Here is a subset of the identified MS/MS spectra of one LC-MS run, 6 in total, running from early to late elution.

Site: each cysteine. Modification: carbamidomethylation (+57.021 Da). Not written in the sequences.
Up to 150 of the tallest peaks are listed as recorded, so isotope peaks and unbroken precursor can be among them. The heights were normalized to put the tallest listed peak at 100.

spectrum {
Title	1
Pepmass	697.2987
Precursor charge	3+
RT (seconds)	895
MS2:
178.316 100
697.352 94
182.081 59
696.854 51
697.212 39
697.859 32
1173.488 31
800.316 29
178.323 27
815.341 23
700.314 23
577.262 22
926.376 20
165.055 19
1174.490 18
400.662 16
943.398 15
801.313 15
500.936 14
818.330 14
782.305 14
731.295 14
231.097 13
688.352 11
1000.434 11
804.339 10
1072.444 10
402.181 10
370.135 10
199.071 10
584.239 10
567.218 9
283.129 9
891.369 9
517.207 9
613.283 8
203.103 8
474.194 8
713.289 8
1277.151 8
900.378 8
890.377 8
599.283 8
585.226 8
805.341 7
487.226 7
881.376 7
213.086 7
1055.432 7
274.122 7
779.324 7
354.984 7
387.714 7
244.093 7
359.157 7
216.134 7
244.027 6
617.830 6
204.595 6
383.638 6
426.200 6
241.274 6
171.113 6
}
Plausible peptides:
1. QSGNSQESVTEQDSKDSTY, confident, 99%
Annotation:
ion	m/z
y1	182.081
b2-NH3	199.071
internal TE-CO	203.103
internal TE-H2O	213.086
internal SK	216.134
internal TE	231.097
internal QD	244.093
y2	283.129
internal TEQ	359.157
b4-NH3	370.135
b5	474.194
b6-H2O	584.239
b6-NH3	585.226
y5	613.283
y6	700.314
b7-H2O	713.289
b7	731.295
b8-H2O	800.316
b8-H2O 13C	801.313
y7	815.341
b8	818.330
y8-NH3	926.376
y8	943.398
b10-H2O	1000.434
y9	1072.444
y10	1173.488
y10 13C	1174.490

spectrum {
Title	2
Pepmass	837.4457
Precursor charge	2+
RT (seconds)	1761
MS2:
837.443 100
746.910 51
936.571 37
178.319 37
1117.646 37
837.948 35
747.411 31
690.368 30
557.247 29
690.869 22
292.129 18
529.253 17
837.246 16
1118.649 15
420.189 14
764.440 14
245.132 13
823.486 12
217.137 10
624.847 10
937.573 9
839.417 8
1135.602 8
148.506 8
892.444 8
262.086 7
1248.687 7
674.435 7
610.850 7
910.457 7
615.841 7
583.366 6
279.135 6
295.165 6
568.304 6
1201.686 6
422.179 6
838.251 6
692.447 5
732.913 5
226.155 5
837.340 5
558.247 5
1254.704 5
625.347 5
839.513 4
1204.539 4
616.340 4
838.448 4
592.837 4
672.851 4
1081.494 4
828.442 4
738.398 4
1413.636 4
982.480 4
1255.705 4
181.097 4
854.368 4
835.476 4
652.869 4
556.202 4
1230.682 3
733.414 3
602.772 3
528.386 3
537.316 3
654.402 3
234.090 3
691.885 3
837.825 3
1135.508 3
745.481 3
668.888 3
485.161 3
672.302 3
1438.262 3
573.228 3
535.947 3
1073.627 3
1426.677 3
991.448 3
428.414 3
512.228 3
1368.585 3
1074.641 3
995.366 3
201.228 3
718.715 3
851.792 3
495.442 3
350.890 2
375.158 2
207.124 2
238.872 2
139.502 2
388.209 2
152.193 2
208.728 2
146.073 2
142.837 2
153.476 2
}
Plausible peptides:
1. YQQHPGKAPKLMIY, confident, 99%
Annotation:
ion	m/z
internal LM-CO	217.137
internal PK	226.155
internal LM	245.132
b2	292.129
y2	295.165
b3	420.189
a4	529.253
b4	557.247
b4 13C	558.247
b10(2+)	568.304
internal PKLMI	583.366
b11-H2O(2+)	615.841
b11-H2O(2+) 13C	616.340
b11(2+)	624.847
b11(2+) 13C	625.347
b12(2+)	690.368
b12(2+) 13C	690.869
y12(2+)	691.885
b13-NH3(2+)	738.398
b13(2+)	746.910
b13(2+) 13C	747.411
y6	764.440
prec-H2O(2+)	828.442
y7	835.476
prec(2+)	837.443
prec(2+) 13C	837.948
prec(2+) 13C2	838.448
b7	839.417
b8-H2O	892.444
b8	910.457
y10	1117.646
y10 13C	1118.649
b10	1135.602
b11-H2O	1230.682
b11	1248.687
y11	1254.704
y11 13C	1255.705

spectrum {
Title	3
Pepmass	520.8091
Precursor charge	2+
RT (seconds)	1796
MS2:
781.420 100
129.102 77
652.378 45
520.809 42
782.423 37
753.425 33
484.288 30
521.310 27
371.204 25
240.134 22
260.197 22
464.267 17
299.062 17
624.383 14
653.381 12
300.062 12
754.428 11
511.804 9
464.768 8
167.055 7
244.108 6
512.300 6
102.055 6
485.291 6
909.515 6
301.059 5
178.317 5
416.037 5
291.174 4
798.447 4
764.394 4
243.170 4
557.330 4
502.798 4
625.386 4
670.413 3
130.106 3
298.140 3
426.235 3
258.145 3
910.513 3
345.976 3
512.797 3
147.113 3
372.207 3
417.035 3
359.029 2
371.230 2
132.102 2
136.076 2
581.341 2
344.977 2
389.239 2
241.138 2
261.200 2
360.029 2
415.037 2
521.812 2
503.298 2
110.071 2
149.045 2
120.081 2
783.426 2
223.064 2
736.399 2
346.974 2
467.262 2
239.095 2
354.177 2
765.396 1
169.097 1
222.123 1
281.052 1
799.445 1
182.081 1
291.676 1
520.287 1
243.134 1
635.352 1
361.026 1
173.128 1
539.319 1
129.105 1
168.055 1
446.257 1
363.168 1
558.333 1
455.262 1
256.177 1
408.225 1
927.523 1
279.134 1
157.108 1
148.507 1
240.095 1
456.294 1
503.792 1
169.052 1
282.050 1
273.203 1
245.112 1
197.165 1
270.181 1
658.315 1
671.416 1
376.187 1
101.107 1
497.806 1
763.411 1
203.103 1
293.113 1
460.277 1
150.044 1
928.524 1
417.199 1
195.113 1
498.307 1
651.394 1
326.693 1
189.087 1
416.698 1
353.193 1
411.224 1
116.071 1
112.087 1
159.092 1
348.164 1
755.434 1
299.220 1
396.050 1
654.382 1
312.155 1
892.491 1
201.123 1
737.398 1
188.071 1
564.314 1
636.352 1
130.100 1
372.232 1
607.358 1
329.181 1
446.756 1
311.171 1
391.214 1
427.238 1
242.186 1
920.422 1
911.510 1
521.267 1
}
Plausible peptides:
1. RVDLPAEKL, confident, 99%
Annotation:
ion	m/z
immonium K	101.107
immonium E	102.055
immonium R-NH3	112.087
y1	132.102
internal PA	169.097
internal EK-H2O	240.134
internal EK-H2O 13C	241.138
y2-H2O	242.186
y2-NH3	243.170
b2	256.177
internal EK	258.145
y2	260.197
y2 13C	261.200
b5(2+)	291.174
b5(2+) 13C	291.676
internal PAE	298.140
internal AEK-H2O	311.171
b6(2+)	326.693
internal AEK	329.181
b3-H2O	353.193
b3-NH3	354.177
b3	371.204
y3-H2O	371.230
b3 13C	372.207
y3-H2O 13C	372.232
y3	389.239
b7(2+)	391.214
internal LPAE	411.224
internal PAEK	426.235
internal PAEK 13C	427.238
b8-H2O(2+)	446.257
b8-H2O(2+) 13C	446.756
b8(2+)	455.262
a4	456.294
y4	460.277
b4-NH3	467.262
b4	484.288
b4 13C	485.291
prec-H2O(2+)	511.804
prec(2+)	520.809
prec(2+) 13C	521.310
prec(2+) 13C2	521.812
y5-H2O	539.319
y5	557.330
y5 13C	558.333
b5-NH3	564.314
b5	581.341
a6	624.383
a6 13C	625.386
b6-NH3	635.352
b6-NH3 13C	636.352
b6	652.378
b6 13C	653.381
b6 13C2	654.382
y6	670.413
y6 13C	671.416
a7	753.425
a7 13C	754.428
a7 13C2	755.434
b7-H2O	763.411
b7-NH3	764.394
b7-NH3 13C	765.396
b7	781.420
b7 13C	782.423
b7 13C2	783.426
b8-NH3	892.491
b8	909.515
b8 13C	910.513
b8 13C2	911.510

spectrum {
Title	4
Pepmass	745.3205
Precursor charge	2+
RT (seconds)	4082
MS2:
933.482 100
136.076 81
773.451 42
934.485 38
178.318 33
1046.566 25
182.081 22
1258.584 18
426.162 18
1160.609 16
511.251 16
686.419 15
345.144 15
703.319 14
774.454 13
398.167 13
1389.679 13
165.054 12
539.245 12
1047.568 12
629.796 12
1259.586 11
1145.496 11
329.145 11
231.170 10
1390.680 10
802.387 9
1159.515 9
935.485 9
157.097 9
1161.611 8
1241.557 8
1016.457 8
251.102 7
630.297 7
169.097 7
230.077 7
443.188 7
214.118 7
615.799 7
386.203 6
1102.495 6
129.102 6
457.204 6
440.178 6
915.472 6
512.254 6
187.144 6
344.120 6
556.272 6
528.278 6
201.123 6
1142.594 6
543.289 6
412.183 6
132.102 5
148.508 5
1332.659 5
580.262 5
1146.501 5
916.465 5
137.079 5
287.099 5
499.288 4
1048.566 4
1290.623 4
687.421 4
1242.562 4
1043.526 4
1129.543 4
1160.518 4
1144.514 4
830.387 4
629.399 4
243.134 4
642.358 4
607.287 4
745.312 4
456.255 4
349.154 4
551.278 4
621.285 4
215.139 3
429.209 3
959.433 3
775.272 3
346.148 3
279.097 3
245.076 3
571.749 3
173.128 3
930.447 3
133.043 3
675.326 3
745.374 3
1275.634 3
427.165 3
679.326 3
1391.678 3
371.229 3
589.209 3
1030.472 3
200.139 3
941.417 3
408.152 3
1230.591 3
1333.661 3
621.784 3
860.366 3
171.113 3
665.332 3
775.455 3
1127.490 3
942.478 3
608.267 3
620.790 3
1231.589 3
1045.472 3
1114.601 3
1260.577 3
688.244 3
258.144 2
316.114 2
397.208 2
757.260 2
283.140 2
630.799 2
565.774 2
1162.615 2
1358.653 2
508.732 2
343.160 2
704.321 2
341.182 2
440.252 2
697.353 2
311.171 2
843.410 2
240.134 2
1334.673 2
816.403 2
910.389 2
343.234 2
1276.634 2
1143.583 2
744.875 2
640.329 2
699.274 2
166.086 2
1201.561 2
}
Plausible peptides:
1. ISGLQSEDEADYY, confident, 99%
Annotation:
ion	m/z
immonium Y	136.076
immonium Y 13C	137.079
a2	173.128
y1	182.081
b2	201.123
b3-H2O	240.134
b3	258.144
a4	343.234
y2	345.144
y2 13C	346.148
b4	371.229
b5	499.288
b7-H2O	697.353
y6-H2O	757.260
y6	775.272
b8	830.387
b9-H2O	941.417
b9	959.433
b10	1030.472
b11-H2O	1127.490
b11	1145.496
b11 13C	1146.501
Probably mixed in: VGGDNLCSGRLEVL/2 at m/z 744.88, with y1 132.102, b2 157.097, b3 214.118, y2 231.170, b4 329.145, b5 443.188, b6 556.272, y5 629.399, y6 686.419, y7 773.451, y8 933.482, b10 1016.457, y9 1046.566, b11 1129.543, y10 1160.609, b12 1258.584, y11 1275.634, y12 1332.659, y13 1389.679

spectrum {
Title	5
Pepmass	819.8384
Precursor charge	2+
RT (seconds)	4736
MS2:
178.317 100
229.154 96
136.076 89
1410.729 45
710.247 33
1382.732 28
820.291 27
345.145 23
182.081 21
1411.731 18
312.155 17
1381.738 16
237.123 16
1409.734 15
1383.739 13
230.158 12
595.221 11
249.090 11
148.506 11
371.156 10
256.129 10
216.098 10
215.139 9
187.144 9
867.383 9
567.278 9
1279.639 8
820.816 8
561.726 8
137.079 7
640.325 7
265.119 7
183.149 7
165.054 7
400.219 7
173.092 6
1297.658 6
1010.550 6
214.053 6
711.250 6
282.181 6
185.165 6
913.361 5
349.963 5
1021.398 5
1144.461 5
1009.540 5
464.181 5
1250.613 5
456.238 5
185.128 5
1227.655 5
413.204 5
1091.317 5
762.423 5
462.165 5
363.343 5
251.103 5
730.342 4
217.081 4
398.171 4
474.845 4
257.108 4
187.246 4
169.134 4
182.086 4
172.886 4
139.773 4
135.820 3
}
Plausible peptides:
1. TM(+15.99)TNMDPVDTATYY, confident, 98%
Annotation:
ion	m/z
immonium Y	136.076
immonium Y 13C	137.079
y1	182.081
b2	249.090
internal DPV	312.155
y2	345.145
internal PVDT	413.204
internal TNMD	462.165
b4	464.181
b5	595.221
b6	710.247
b6 13C	711.250
b9	1021.398

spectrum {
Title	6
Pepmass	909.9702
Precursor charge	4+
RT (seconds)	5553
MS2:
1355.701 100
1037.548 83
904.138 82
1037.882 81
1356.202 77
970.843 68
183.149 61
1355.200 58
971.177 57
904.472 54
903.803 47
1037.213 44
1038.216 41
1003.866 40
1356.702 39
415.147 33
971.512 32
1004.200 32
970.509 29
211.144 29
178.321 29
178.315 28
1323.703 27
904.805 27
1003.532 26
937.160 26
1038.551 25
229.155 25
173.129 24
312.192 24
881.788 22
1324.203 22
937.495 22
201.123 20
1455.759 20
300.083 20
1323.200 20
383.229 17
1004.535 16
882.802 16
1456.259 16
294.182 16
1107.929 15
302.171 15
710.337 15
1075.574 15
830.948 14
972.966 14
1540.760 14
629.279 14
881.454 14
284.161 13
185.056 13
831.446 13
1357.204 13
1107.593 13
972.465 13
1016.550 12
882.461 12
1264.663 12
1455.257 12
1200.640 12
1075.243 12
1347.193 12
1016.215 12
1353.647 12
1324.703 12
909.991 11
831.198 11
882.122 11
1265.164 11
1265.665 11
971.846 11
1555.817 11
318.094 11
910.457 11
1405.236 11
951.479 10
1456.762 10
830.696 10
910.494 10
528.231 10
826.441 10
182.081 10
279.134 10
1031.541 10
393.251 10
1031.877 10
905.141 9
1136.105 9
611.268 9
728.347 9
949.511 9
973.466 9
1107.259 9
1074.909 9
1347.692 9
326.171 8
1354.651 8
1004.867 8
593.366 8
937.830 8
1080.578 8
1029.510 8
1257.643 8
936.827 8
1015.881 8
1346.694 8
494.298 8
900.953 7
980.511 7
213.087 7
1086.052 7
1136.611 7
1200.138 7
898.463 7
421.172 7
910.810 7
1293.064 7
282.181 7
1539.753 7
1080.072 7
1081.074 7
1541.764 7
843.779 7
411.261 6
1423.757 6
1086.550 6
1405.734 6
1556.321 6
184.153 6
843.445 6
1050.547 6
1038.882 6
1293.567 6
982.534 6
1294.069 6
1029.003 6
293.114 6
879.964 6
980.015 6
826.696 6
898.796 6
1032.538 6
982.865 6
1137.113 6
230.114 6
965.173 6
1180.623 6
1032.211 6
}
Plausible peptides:
1. DSDPITVTVPVEVSRKNPKFM(+15.99)ETVAEKALQEY, probable, 90%
Annotation:
ion	m/z
y1	182.081
b2-H2O	185.056
internal TVT-H2O	284.161
y2-H2O	293.114
internal PIT-H2O	294.182
b3-H2O	300.083
internal TVT	302.171
internal PIT	312.192
b3	318.094
internal DPI	326.171
internal PITV	411.261
b4	415.147
y3-H2O	421.172
b5	528.231
b6-H2O	611.268
b6	629.279
b7-H2O	710.337
b7	728.347
y29(4+)	830.696
y29(4+) 13C	830.948
y29(4+) 13C2	831.198
y29(4+) 13C3	831.446
y23(3+)	903.803
y23(3+) 13C	904.138
y23(3+) 13C2	904.472
y23(3+) 13C3	904.805
y24(3+)	936.827
y8	951.479
y25(3+)	970.509
y25(3+) 13C	970.843
y25(3+) 13C2	971.177
y25(3+) 13C3	971.512
y26(3+)	1003.532
y26(3+) 13C	1003.866
y26(3+) 13C2	1004.200
y26(3+) 13C3	1004.535
y27(3+)	1037.213
y27(3+) 13C	1037.548
y27(3+) 13C2	1037.882
y27(3+) 13C3	1038.216
y9	1050.547
y28(3+)	1074.909
y28(3+) 13C	1075.243
y28(3+) 13C2	1075.574
y29(3+)	1107.259
y29(3+) 13C	1107.593
y29(3+) 13C2	1107.929
y23-CH4SO(2+)	1323.200
y23-CH4SO(2+) 13C	1323.703
y23-CH4SO(2+) 13C2	1324.203
y23-CH4SO(2+) 13C3	1324.703
y23-NH3(2+)	1346.694
y23-NH3(2+) 13C	1347.193
y23-NH3(2+) 13C2	1347.692
y23(2+)	1355.200
y23(2+) 13C	1355.701
y23(2+) 13C2	1356.202
y23(2+) 13C3	1356.702
y25(2+)	1455.257
y25(2+) 13C	1455.759
y25(2+) 13C2	1456.259
y25(2+) 13C3	1456.762

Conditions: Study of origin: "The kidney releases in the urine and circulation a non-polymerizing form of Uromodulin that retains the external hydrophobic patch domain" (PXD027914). Origin (species): Homo sapiens. Sample conditions: method: Orbitrap Fusion Lumos, chymotrypsin digest, EThcD. Protease: chymotrypsin. Fragmented using HCD.